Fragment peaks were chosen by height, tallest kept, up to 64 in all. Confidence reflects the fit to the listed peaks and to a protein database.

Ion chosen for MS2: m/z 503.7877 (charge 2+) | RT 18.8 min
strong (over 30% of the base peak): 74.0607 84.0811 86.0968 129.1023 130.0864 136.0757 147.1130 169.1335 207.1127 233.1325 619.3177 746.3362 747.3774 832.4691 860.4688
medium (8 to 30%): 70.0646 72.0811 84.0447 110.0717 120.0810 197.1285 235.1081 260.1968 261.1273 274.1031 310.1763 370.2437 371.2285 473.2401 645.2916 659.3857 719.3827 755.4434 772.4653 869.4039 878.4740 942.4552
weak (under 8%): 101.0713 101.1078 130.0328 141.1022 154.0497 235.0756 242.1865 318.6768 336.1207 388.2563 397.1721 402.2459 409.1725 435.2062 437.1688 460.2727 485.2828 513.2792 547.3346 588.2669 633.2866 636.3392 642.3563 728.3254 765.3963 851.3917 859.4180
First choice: SFIRDQLK, probability 99%
PTMs: none; Theoretical neutral mass: 1005.5607 Da; Mass error: +0.1 ppm; Matched intensity: 62%; Backbone bonds with an ion: 6 of 7; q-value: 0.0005; From protein: Phenol 2-monooxygenase (SMACR_06784, A0A8S8ZNQ0); Position in protein: 185-192; Protein's organism: Sordaria macrospora; Precursor neutral mass: 1005.561 Da; Residues whose order the peaks leave open: R4-D5
Fragment assignments: y1 147.1130, y1-18 129.1023, immonium L/I 86.0968, a2 207.1127, b6 747.3774, immonium K-17 84.0811, y1-17 130.0864, a7 832.4691, b5 619.3177, b7 860.4688, y6 772.4653, immonium F 120.0810, b2 235.1081, a6 719.3827, y2 260.1968, y3-17 371.2285, y5 659.3857, y6-17 755.4434, y3-18 370.2437, immonium Q-17 84.0447, IRDQ internal 513.2792, y7^2 460.2727, y3 388.2563, y5-17 642.3563, immonium Q 101.0713, y2-18 242.1865, immonium K 101.1078
Likely interfering peptide: M[Oxidation]LTGDYYK/2 at m/z 503.73, with b2 261.1273, y2 310.1763, y3 473.2401, y4 588.2669, y5 645.2916, y6 746.3362, y7 859.4180

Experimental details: Sample organism: Sordaria macrospora. Recorded for this sample: strain: R19027 (wild type); genotype: wild type; genome: PRJNA391581; material: mycelium; time: 7 days; medium: BMM liquid medium; method: trypsin digestion, pH 8. The sample was digested using trypsin.